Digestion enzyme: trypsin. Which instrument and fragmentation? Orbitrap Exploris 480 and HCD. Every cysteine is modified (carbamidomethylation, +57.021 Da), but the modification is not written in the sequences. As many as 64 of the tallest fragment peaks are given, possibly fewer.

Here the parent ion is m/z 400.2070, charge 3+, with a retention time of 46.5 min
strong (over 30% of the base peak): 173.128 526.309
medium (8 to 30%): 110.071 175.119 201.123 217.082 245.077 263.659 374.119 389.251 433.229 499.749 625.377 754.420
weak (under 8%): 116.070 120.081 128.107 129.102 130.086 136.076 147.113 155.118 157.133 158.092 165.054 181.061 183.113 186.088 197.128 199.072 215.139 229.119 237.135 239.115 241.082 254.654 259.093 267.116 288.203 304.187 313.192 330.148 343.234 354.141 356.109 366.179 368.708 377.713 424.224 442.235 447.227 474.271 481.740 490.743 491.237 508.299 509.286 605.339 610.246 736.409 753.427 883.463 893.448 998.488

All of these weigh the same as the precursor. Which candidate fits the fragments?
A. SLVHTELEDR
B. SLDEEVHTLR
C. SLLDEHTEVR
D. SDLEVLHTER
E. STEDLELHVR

Answer: B

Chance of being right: 0.99
Fragment matches: 110.071 immonium H, 158.092 y1-NH3, 173.128 a2, 175.119 y1, 183.113 b2-H2O, 197.128 int. TL-H2O, 201.123 b2, 215.139 int. TL, 217.082 int. DE-CO, 229.119 int. LD, 237.135 int. VH, 239.115 int. HT, 241.082 int. EE-H2O, 245.077 int. DE, 254.654 y4-H2O++, 259.093 int. EE, 263.659 y4++, 288.203 y2, 304.187 y5-H2O++, 313.192 y5++, 356.109 int. DEE-H2O, 366.179 int. EVH, 368.708 y6-H2O++, 374.119 int. DEE, 377.713 y6++, 389.251 y3, 433.229 y7-H2O++, 442.235 y7++, 490.743 y8-H2O++, 491.237 y8-NH3++, 499.749 y8++, 508.299 y4-H2O, 509.286 y4-NH3, 526.309 y4, 625.377 y5, 736.409 y6-H2O, 754.420 y6, 883.463 y7, 998.488 y8